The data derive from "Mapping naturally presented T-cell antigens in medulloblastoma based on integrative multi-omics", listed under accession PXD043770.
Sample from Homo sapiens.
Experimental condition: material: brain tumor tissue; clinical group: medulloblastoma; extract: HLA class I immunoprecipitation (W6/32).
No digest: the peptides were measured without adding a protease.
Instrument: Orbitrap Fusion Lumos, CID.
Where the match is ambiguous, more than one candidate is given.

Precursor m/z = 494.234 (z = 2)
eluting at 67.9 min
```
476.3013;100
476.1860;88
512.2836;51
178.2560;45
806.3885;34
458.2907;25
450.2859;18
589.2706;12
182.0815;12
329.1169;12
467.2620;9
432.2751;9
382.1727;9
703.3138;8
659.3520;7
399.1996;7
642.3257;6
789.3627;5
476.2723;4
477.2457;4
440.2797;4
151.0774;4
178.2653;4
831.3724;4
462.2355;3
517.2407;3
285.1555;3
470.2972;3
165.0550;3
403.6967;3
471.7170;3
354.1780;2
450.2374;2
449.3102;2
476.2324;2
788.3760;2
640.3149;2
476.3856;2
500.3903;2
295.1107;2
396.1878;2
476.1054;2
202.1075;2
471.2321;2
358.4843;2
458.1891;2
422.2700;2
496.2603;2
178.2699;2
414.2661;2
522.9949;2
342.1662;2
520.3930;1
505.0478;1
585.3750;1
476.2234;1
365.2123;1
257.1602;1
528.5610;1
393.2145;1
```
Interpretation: GVGANIFM[+15.9949]Y - firm
Formula: C45H66N10O13S; Explained intensity: 48%; Backbone bonds with an ion: 6 of 8; Protein: DmX-like protein 2 (DMXL2, Q8TDJ6); Taxon: Homo sapiens; Stretches of unproven order: G1-V2, G3-A4
Matched peaks: 182.0815: y1, 257.1602: a4, 285.1555: b4, 295.1107: internal-FM[+15.9949], 329.1169: y2, 382.1727: b5-NH3, 399.1996: b5, 462.2355: precursor-CH4SO^2, 476.1860: y3, 512.2836: b6, 589.2706: y4, 642.3257: b7-NH3, 659.3520: b7, 703.3138: y5, 788.3760: b8-H2O, 789.3627: b8-NH3, 806.3885: b8, 831.3724: y7